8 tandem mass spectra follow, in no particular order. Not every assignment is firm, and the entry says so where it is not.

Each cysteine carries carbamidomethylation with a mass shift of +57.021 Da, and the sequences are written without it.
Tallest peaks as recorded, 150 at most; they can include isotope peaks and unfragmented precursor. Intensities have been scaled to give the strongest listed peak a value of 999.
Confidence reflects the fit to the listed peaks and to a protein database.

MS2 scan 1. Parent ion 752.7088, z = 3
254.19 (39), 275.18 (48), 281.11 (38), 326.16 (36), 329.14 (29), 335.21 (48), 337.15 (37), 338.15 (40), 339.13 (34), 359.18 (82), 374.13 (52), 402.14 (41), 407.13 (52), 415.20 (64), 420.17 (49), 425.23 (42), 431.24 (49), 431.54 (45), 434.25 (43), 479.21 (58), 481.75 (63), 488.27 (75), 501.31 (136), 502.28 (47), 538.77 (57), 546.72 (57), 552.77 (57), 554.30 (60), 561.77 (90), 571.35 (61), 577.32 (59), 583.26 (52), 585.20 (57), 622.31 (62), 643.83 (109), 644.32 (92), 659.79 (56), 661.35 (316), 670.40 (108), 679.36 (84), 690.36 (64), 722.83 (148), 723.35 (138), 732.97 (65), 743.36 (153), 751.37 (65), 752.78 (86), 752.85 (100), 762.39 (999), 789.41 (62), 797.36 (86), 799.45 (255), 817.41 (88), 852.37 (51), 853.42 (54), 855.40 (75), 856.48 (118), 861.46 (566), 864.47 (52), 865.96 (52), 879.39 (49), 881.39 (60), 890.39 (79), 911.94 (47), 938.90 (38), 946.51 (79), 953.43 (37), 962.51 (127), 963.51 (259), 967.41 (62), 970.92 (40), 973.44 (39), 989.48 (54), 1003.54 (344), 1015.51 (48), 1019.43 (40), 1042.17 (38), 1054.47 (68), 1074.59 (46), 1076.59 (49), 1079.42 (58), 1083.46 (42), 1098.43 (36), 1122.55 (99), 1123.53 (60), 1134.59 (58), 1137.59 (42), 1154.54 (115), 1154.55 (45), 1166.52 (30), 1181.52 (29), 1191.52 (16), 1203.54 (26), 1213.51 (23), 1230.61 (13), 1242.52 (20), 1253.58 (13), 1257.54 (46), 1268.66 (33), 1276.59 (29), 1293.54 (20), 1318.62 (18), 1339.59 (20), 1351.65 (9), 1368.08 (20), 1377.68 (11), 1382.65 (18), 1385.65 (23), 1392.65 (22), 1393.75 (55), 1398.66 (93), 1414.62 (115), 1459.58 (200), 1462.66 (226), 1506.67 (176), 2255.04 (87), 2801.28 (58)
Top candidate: TIVKEVEFGMCTVTCGVGIR (99%)
Formula: C96H162N26O30S3
Monoisotopic mass: 2255.1112 Da
Precursor mass error: -2.9 ppm
Explained intensity: 38%
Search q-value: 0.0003
Order not shown by the fragments: T1-E5, G16-R20
Peak assignments: 431.24 (y8^2), 481.75 (y9^2), 501.31 (y5), 502.28 (b9^2), 552.77 (y10-18^2), 561.77 (y10^2), 571.35 (b5), 644.32 (y6-17), 661.35 (y6), 670.40 (b6), 762.39 (y7), 799.45 (b7), 861.46 (y8), 946.51 (b8), 962.51 (y9), 1003.54 (b9), 1122.55 (y10), 1134.59 (b10), 1253.58 (y11), 1276.59 (b11-18)

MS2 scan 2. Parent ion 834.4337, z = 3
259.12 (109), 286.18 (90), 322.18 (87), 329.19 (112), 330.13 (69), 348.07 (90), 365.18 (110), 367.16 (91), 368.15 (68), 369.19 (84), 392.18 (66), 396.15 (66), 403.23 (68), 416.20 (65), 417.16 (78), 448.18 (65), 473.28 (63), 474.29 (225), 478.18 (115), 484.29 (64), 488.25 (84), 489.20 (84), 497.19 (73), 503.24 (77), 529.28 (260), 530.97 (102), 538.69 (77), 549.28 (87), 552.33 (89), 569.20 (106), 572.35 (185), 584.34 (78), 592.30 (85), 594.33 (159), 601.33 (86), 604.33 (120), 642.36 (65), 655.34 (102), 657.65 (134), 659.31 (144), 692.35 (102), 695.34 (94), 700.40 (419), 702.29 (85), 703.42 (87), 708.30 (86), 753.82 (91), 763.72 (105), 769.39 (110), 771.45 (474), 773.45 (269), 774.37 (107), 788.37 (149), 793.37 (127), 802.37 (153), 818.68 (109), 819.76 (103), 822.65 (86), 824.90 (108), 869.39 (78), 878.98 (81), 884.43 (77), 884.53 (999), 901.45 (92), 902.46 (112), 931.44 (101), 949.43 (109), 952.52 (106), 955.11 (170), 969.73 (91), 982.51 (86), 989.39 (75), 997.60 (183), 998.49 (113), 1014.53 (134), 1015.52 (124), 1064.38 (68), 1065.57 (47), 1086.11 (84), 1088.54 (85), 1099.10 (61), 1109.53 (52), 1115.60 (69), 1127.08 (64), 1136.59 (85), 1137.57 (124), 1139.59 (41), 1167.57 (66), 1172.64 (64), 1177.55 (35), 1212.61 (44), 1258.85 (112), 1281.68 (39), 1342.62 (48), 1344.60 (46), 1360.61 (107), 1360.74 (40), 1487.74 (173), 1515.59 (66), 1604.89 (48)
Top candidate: VMPALM[Oxidation]EIIQSDCILAQVQAVR (60%) or VM[Oxidation]PALMEIIQSDCILAQVQAVR (30%)
The site of the modification is ambiguous.
Peak assignments for the first candidate: 473.28 (y4), 572.35 (y5), 659.31 (b6), 700.40 (y6), 771.45 (y7), 788.37 (b7), 884.53 (y8), 901.45 (b8), 997.60 (y9), 1014.53 (b9), 1127.08 (y20-18^2), 1487.74 (y13)

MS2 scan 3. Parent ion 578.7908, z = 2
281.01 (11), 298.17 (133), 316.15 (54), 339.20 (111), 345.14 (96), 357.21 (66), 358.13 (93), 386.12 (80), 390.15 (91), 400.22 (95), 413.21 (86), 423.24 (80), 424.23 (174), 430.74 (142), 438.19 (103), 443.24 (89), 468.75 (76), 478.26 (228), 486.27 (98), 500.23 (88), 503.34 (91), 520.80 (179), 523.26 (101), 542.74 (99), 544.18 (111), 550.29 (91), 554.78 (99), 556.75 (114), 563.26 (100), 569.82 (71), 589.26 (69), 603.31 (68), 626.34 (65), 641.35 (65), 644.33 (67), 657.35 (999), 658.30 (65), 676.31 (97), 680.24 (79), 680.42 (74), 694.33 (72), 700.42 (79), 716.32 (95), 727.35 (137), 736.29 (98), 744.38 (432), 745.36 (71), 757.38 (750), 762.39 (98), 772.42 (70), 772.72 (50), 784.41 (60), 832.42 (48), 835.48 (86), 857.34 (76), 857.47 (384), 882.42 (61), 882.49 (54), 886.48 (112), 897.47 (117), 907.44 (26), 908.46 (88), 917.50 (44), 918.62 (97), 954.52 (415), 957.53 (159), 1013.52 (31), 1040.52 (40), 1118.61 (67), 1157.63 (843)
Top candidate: DSPISPHFTR (99%)
Formula: C51H77N15O16
Monoisotopic mass: 1155.5673 Da
Precursor mass error: -0.2 ppm
Explained intensity: 29%
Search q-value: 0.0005
Order not shown by the fragments: D1-S2, P6-H7, F8-R10
Peak assignments: 413.21 (b4), 423.24 (y3), 468.75 (y8-18^2), 500.23 (b5), 657.35 (y5), 727.35 (y6-17), 744.38 (y6), 857.47 (y7), 954.52 (y8)

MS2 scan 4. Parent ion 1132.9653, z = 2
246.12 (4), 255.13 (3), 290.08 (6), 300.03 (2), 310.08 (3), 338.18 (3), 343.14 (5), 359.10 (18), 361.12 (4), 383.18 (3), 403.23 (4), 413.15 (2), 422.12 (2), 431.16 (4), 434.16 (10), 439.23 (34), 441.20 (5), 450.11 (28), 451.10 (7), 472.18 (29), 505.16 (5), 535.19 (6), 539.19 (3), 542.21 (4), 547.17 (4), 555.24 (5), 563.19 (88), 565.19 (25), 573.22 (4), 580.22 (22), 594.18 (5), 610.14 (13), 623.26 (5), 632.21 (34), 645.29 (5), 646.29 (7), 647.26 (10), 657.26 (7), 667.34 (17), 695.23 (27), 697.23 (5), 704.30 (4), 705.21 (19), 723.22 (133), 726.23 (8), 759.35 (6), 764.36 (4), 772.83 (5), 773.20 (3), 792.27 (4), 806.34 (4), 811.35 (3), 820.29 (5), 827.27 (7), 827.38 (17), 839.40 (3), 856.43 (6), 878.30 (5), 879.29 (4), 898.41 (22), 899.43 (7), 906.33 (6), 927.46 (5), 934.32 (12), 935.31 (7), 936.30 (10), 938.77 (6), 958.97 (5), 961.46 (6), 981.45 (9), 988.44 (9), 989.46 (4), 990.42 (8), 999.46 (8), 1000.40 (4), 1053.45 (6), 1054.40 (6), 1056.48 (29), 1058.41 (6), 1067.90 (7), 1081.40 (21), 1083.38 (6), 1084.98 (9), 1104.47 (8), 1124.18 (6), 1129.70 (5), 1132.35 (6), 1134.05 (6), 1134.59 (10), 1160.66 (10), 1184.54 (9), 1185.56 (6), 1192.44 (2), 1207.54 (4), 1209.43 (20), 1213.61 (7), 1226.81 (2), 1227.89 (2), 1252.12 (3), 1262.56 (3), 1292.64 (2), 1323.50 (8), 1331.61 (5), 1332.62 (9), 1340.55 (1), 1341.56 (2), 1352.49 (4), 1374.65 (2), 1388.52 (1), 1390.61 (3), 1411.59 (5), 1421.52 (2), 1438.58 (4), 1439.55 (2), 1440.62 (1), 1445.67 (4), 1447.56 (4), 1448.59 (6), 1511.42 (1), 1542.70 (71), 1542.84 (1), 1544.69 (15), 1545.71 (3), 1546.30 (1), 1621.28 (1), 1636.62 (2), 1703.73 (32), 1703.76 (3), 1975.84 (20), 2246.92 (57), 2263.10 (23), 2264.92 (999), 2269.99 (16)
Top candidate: CECICPGGFQGTACEVTYR (99%)
Formula: C92H141N27O32S4
Monoisotopic mass: 2263.9119 Da
Precursor mass error: +1.8 ppm
Explained intensity: 69%
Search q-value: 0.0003
Order not shown by the fragments: C1-E2, E15-V16, Y18-R19
Peak assignments: 290.08 (b2), 338.18 (y2), 361.12 (internal ACE), 422.12 (a3), 439.23 (y3), 450.11 (b3), 563.19 (b4), 667.34 (y5), 695.23 (a5), 705.21 (b5-18), 723.22 (b5), 820.29 (b6), 827.38 (y6), 898.41 (y7), 906.33 (a8), 934.32 (b8), 981.45 (y8-18), 988.44 (y17^2), 999.46 (y8), 1056.48 (y9), 1081.40 (b9), 1184.54 (y10), 1192.44 (b10-17), 1209.43 (b10), 1331.61 (y11), 1421.52 (b13-17), 1445.67 (y13), 1542.70 (y14), 1975.84 (y17), 2264.92 (parent)

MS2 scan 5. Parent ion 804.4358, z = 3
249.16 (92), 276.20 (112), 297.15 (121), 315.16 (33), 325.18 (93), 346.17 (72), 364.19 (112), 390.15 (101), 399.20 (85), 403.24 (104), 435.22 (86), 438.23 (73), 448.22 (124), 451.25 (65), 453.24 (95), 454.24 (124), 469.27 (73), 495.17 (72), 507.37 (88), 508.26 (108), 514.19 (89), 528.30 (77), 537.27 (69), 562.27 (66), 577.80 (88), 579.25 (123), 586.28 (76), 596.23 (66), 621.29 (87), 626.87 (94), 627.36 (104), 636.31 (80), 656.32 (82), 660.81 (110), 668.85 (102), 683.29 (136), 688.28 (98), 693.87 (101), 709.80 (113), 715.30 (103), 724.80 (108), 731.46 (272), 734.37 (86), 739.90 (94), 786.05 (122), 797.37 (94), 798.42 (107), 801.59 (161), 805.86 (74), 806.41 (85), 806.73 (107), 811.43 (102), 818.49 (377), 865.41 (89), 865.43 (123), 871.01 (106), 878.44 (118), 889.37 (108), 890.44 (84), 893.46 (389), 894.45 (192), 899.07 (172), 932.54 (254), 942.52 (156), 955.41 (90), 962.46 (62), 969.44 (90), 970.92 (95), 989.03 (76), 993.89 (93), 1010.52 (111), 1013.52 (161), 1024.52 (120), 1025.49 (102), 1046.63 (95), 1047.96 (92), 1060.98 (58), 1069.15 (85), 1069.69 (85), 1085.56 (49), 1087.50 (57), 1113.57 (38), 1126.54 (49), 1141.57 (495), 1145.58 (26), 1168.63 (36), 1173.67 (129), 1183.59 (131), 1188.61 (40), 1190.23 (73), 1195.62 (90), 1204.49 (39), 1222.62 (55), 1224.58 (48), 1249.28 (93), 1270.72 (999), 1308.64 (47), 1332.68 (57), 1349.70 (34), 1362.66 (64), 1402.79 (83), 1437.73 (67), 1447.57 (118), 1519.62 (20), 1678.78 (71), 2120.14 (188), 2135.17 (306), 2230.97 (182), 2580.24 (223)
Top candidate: YLSAPDHLLMPQLNSLLSATVK (90%)
Formula: C109H179N27O32S
Monoisotopic mass: 2410.2930 Da
Precursor mass error: -3.1 ppm
Explained intensity: 32%
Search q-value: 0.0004
Order not shown by the fragments: Y1-L2, P5-L9, Q12-L13, L16-K22
Peak assignments: 249.16 (a2), 346.17 (b3-18), 364.19 (b3), 435.22 (b4), 453.24 (internal PQLN), 562.27 (b10-18^2), 626.87 (y12-18^2), 627.36 (y12-17^2), 731.46 (y7), 798.42 (parent-18^3), 818.49 (y8), 932.54 (y9), 989.03 (y18^2), 1010.52 (b9), 1024.52 (b19-17^2), 1113.57 (a10), 1141.57 (b10), 1173.67 (y11), 1270.72 (y12), 2135.17 (y20)

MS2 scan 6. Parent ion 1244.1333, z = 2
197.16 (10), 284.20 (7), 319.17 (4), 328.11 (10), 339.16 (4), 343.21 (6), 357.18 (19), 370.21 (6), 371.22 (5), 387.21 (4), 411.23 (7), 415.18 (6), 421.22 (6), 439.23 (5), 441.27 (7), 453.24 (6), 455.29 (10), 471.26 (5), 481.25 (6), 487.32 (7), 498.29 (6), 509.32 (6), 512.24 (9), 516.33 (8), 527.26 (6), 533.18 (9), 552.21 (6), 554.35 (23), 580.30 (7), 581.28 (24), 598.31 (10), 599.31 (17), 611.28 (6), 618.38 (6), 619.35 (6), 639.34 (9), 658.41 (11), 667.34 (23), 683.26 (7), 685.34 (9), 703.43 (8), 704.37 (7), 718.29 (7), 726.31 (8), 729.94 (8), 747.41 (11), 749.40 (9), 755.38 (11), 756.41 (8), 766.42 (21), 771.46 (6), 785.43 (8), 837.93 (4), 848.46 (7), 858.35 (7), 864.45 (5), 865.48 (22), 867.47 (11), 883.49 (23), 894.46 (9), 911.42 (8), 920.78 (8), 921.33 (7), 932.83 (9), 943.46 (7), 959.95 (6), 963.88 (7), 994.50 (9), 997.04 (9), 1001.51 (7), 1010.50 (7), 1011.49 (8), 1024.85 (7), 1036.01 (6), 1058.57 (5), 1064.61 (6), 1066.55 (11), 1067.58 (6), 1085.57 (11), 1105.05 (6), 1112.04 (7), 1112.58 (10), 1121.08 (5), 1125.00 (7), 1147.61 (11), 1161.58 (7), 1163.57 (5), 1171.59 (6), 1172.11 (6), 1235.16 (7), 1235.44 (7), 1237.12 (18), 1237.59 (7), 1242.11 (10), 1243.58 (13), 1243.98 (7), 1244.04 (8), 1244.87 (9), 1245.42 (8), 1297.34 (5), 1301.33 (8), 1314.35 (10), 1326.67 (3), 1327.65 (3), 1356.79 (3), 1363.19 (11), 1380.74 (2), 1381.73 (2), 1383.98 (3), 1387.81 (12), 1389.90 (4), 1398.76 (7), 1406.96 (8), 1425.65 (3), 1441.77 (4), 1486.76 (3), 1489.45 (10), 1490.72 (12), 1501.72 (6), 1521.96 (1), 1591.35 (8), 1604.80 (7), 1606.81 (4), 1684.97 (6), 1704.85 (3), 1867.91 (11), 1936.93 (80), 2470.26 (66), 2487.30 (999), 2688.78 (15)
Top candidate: EVQLQSVVNSQNLWDEMLLNK (90%)
Formula: C108H175N29O36S
Monoisotopic mass: 2486.2475 Da
Precursor mass error: +1.8 ppm
Explained intensity: 9%
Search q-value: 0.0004
Order not shown by the fragments: E1-Q3, L4-Q5, S10-N12, L13-D15, L18-K21
Peak assignments: 357.18 (b3), 487.32 (y4), 580.30 (b5-18), 598.31 (b5), 618.38 (y5), 667.34 (b6-18), 685.34 (b6), 747.41 (y6), 766.42 (b7-18), 865.48 (b8-18), 883.49 (b8), 1066.55 (b10-18), 1121.08 (y19-18^2), 1161.58 (y9), 1326.67 (b12), 1490.72 (y12), 1604.80 (y13)

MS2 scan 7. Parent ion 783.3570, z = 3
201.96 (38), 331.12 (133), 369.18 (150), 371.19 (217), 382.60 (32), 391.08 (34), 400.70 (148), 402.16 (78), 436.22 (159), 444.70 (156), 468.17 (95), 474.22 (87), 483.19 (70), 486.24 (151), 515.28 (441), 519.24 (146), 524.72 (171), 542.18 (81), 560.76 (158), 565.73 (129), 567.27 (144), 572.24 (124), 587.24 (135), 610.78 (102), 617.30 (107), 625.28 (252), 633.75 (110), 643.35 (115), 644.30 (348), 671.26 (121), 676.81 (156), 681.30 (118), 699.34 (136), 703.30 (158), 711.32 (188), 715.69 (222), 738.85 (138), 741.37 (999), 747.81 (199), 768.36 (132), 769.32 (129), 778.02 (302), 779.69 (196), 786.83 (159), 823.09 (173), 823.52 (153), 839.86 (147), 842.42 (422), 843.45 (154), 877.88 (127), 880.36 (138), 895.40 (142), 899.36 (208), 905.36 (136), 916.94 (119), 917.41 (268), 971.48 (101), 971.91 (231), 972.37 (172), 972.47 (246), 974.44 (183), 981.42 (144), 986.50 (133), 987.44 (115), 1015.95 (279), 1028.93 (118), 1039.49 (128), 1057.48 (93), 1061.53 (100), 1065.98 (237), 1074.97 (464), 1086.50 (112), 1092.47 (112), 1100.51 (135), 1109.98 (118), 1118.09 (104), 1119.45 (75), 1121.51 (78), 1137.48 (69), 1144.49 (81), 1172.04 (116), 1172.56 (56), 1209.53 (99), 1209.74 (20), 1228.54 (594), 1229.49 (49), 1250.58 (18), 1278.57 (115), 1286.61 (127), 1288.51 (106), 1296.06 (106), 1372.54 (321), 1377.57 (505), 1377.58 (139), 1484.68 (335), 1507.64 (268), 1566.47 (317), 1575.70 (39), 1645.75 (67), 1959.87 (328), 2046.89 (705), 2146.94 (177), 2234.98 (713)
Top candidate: LSTSQDAACKDAEETPEPAEAK (90%)
Formula: C95H154N26O41S
Monoisotopic mass: 2347.0485 Da
Precursor mass error: +0.3 ppm
Explained intensity: 29%
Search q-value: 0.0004
Order not shown by the fragments: S2-T3, Q5-A7, A8-A12, P16-E17, P18-E20, A21-K22
Peak assignments: 331.12 (internal SQD), 371.19 (y7^2), 402.16 (internal SQDA), 486.24 (y9^2), 515.28 (y5), 741.37 (y7), 842.42 (y8), 917.41 (b17^2), 971.48 (y9), 971.91 (y18-17^2), 1065.98 (b20^2), 1092.47 (b21-18^2), 1100.51 (y10), 1377.58 (b13), 1645.75 (y15), 1959.87 (y18), 2046.89 (y19), 2234.98 (y21)

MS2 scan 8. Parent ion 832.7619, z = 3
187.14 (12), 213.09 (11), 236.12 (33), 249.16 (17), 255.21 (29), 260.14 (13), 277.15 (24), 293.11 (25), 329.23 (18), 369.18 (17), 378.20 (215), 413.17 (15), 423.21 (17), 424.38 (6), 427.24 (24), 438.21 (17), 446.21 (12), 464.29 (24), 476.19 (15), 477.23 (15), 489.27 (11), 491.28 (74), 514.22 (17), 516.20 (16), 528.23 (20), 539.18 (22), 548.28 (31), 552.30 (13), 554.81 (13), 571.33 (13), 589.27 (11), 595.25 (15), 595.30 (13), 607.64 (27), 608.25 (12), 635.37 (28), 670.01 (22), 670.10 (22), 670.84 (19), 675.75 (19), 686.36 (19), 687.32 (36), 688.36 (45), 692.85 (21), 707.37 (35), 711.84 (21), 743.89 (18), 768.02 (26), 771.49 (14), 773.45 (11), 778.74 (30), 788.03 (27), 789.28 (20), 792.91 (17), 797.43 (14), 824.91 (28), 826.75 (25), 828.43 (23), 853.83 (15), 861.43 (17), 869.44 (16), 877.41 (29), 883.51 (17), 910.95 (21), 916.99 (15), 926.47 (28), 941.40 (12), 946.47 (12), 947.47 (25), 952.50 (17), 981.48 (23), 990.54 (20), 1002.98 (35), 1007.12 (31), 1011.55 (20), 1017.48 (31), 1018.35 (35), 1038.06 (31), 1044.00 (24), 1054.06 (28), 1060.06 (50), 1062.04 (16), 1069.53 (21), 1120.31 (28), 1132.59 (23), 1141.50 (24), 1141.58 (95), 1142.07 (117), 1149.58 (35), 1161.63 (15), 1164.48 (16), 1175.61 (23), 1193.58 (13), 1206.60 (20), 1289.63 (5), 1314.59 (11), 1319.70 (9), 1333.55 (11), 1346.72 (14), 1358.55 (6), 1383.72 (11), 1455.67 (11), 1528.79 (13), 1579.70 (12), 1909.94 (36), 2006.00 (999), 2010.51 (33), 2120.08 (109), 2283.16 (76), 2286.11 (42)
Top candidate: TLYLPGPWLHPEDNEVIVFEK (90%)
Formula: C119H174N26O33
Monoisotopic mass: 2495.2737 Da
Precursor mass error: -3.9 ppm
Explained intensity: 44%
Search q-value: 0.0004
Order not shown by the fragments: T1-L2, P5-G6, P7-D13, N14-V16, I17-E20
Peak assignments: 187.14 (a2), 378.20 (b3), 489.27 (y8^2), 491.28 (b4), 635.37 (y5), 688.36 (internal PGPWLH), 826.75 (parent-18^3), 869.44 (y14-17^2), 926.47 (y15^2), 946.47 (y16-17^2), 1060.06 (y18^2), 1132.59 (y19-18^2), 1141.58 (y19^2), 1175.61 (b20^2), 2006.00 (y17)

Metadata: Taxon: Mus musculus. The protease used was trypsin. Data acquired on timsTOF Pro. The peak lists were processed by MaxQuant, which moves fragments of known charge to their 1+ m/z.